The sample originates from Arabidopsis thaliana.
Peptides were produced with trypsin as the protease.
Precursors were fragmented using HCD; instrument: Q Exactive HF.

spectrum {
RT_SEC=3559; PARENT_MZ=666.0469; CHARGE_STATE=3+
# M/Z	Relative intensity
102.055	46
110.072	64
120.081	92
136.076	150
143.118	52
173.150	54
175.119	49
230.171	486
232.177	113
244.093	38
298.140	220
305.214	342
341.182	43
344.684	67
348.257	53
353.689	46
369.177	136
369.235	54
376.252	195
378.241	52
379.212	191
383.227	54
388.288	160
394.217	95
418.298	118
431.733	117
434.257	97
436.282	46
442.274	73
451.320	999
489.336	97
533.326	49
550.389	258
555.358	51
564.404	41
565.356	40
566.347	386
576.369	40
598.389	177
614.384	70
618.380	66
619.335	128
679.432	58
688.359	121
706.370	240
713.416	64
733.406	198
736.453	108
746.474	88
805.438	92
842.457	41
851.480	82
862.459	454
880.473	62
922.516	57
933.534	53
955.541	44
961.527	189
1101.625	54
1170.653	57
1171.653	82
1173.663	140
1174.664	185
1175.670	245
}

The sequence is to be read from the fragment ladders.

The precursor ion (m/z 666.0469, charge 3+) has a neutral mass of 1995.119 Da.

In the y series, reading runs from the C-terminus and begins at water plus a proton (19.018):
y1 451.320: +432.302 = K(+304.21)
y2 566.347: +115.027 = D
y3 679.432: +113.085 = L/I
y4 736.453: +57.021 = G
y5 851.480: +115.027 = D
y6 922.516: +71.036 = A
Step from the last y ion to MH+: 1073.61 = a stretch that the mass alone does not identify

b ions read from the N-terminal end; the starting point is a proton (1.007):
b1 434.257: +433.250 = E with the terminal +304.21
b3 619.335: +185.078 = a gap that could be A + N, or G + Q
b4 706.370: +87.035 = S
b5 805.438: +99.068 = V
b6 862.459: +57.021 = G
b7 961.527: +99.068 = V

Joining the ladders at b 961.527 and y 922.516: 113.09 = L/I

Result: [+304.2071]-E[185.078 Da]SVGVLADGLDK[+304.2071], incomplete where a mass is shown. I and L are not distinguished.

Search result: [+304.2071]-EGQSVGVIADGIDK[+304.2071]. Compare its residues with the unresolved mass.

GQ weighs 185.080, for the gap of 185.078.
The peptide's calculated mass is 1995.113 Da.

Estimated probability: 0.99
Peaks accounted for:
451.320: y1
566.347: y2
679.432: y3
736.453: y4
851.480: y5
922.516: y6
434.257: b1
619.335: b3
706.370: b4
805.438: b5
862.459: b6
961.527: b7
1174.664: y9-NH3
688.359: b4-H2O
933.534: a7
244.093: internal ADG
102.055: E immonium
305.214: whole tag
1175.670: y9-NH3 13C